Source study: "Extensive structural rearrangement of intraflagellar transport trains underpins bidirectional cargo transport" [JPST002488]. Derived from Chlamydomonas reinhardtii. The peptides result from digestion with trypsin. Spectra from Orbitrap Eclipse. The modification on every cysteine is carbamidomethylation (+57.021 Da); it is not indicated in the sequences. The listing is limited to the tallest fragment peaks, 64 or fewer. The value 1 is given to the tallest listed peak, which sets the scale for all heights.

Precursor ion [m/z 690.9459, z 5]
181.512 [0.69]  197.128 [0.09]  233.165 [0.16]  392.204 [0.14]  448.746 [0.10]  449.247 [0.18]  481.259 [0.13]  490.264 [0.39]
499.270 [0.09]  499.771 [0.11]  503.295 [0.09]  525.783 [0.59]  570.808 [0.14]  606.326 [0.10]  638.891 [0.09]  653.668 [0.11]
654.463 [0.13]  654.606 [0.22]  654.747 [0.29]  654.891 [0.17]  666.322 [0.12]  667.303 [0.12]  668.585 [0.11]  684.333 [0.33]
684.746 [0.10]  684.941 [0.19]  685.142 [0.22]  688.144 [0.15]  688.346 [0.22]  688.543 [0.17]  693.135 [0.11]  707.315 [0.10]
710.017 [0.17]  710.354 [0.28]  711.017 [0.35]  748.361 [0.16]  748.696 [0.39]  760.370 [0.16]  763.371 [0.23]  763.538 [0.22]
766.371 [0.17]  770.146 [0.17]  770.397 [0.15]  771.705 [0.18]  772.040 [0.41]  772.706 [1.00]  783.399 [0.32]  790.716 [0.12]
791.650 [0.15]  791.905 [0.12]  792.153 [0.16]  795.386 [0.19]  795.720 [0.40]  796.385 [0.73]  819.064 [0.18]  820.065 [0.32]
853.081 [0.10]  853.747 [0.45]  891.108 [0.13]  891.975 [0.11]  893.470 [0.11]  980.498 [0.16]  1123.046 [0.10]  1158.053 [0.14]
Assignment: QAVENAAVLTAAADGDGDGLLRPWSASSSHSALGR - weak, 60%
Neutral mass: 3449.693 Da
Fragment ions:
- b_7, 684.333
- b_8, 783.399
- y_7-17, 710.354
- b_8-17, 766.371
- b_10-17, 980.498
- b_7-17, 667.303
- b_7-18, 666.322
- y_5, 503.295